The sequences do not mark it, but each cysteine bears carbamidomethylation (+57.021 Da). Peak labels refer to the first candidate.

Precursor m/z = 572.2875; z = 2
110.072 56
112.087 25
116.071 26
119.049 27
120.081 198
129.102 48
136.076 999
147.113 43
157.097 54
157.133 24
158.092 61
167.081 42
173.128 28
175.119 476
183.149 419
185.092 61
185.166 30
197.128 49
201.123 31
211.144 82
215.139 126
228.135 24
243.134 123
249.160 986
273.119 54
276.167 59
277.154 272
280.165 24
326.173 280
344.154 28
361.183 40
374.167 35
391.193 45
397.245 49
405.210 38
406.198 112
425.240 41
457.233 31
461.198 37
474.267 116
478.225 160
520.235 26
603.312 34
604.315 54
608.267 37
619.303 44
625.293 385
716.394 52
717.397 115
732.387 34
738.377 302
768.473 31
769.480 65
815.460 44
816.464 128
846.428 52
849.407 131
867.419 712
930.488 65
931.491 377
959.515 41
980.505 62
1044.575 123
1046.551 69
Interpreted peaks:
mz,ion
175.119,y1 +R
391.193,y3 +TD
478.225,y4 +S
625.293,y5 +F
738.377,y6 +I
867.419,y7 +E
980.505,y8 +I
277.154,b2 +YI
406.198,b3 +E
158.092,y1-NH3
273.119,y2-NH3
374.167,y3-NH3
461.198,y4-NH3
608.267,y5-NH3
361.183,y6-NH3(2+)
849.407,y7-H2O
249.160,a2
215.139,IE-CO internal
243.134,IE internal
112.087,imm(R-NH3)
120.081,imm(F)
136.076,imm(Y)
First choice: YIEIFSTDR
ID confidence: almost certain
Formula: C52H78N12O17
Intensity explained: 64%
Bond coverage: 7 of 8
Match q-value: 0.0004
Neutral mass: 1142.560 Da
Order taken from the database: T7-D8

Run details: Species in the dataset: Spodoptera frugiperda and Trichoplusia ni. Experimental condition: strain: Sf21; material: cells; extract: tryptic peptides, high pH reversed-phase prefractionated; method: MaxQuant Andromeda peak list, HCD FTMS. Protease used: trypsin. Where isotope peaks gave a fragment's charge, it was converted to its singly charged m/z.